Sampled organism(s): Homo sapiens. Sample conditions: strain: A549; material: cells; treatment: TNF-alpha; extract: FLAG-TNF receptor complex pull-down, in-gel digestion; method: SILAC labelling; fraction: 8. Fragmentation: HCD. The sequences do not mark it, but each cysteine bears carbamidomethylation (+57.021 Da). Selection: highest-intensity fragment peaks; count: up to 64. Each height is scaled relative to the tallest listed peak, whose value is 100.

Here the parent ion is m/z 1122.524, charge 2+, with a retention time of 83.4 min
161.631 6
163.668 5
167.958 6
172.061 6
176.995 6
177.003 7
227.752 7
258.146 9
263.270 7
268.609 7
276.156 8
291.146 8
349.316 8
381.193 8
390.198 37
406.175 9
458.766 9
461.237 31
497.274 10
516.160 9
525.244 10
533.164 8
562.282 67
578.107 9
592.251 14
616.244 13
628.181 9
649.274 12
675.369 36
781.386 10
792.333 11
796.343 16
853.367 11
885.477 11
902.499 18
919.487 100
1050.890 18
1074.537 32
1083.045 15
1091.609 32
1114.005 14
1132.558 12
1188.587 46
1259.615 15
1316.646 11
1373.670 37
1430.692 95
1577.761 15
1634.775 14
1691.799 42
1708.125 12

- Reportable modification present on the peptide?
  Nope.

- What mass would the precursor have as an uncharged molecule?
  The expression (m/z − 1.00728) × 2 evaluates to 2243.033 Da.

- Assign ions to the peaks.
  {"y2": 276.156, "y3": 390.198, "y4": 461.237, "y5": 562.282, "y6": 675.369, "y9": 902.499, "y11": 1074.537, "y13": 1188.587, "y14": 1259.615, "y15": 1316.646, "y16": 1373.670, "y17": 1430.692, "y18": 1577.761, "y19": 1634.775, "y20": 1691.799, "b5": 406.175, "y2-H2O": 258.146, "y9-NH3": 885.477, "b7-H2O": 592.251, "b8-H2O": 649.274, "b9-H2O": 796.343, "b10-H2O": 853.367, "prec-NH3^2": 1114.005}

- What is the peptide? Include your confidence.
  SGFGGFGGFGGGAGGGDGGILTANEK
Assignment confidence: high, 99%
Alternative assignments: none found

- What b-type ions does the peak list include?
  b5.